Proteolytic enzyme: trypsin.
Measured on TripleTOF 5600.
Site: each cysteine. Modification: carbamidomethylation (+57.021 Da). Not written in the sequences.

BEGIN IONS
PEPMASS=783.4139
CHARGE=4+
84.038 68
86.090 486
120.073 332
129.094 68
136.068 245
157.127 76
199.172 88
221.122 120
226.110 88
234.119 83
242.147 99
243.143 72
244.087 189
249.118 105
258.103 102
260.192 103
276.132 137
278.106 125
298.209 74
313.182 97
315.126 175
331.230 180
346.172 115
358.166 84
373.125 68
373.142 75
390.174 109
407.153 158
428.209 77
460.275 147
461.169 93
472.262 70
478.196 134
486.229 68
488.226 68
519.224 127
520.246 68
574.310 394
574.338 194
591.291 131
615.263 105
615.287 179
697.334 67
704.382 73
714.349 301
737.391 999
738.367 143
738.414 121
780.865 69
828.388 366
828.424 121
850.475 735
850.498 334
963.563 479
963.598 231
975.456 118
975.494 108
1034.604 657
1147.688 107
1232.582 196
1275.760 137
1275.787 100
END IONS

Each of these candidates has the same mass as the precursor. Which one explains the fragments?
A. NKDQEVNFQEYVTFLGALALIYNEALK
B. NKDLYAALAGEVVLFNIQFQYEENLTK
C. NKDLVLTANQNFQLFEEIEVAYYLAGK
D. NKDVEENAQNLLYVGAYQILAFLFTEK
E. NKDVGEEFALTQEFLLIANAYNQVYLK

It is A, NKDQEVNFQEYVTFLGALALIYNEALK. The b and y ions that match come to 18 for A, 2 for B, 2 for C, 2 for D and 3 for E.

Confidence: 0.99
Fragment matches:
mz,ion
242.147,int LGA
243.143,b2
260.192,y2
276.132,int FQ
315.126,int NEA
331.230,y3
358.166,b3
390.174,int NFQ
407.153,int YNE
460.275,y4
486.229,b4
488.226,b8^2
574.310,y5
574.338,y10^2
615.263,b5
714.349,b6
737.391,y6
828.388,b7
850.475,y7
963.563,y8
975.456,b8
1034.604,y9
1147.688,y10